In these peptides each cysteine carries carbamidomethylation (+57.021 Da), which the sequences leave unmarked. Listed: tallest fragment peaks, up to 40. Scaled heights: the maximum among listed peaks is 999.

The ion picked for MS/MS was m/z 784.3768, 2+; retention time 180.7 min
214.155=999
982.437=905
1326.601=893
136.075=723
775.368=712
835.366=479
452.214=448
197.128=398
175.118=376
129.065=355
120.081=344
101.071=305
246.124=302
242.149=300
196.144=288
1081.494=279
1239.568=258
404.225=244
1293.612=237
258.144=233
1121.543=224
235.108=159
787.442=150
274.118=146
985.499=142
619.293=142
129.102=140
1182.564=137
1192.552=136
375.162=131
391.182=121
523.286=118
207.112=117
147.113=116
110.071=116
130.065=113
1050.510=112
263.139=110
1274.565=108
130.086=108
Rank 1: QISGTVFSELDDEK, probability 99%
PTMs: none | Precursor mass error: -1.5 ppm | Share of listed intensity explained: 58% | Bond coverage: 9 of 13 | Species: Homo sapiens | Precursor neutral mass: 1566.739 Da | Residues the ladder does not order: Q1-I2, S8-E9, L10-D11, D12-E13
Interpreted peaks: 101.071: a1, 120.081: imm(F), 129.102: y1-H2O, 130.086: y1-NH3, 147.113: y1, 207.112: internal-FS-CO, 214.155: a2, 235.108: internal-FS, 242.149: b2, 258.144: y2-H2O, 391.182: y3, 619.293: y5, 775.368: precursor-H2O++, 835.366: y7, 982.437: y8, 1081.494: y9, 1182.564: y10, 1239.568: y11, 1326.601: y12

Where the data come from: The sample under study is from Homo sapiens. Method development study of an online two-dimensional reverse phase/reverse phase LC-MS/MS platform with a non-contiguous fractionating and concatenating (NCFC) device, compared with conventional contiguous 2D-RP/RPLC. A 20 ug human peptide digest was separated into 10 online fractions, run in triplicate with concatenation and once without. The sample: fraction: 10. Fragmentation was carried out by HCD.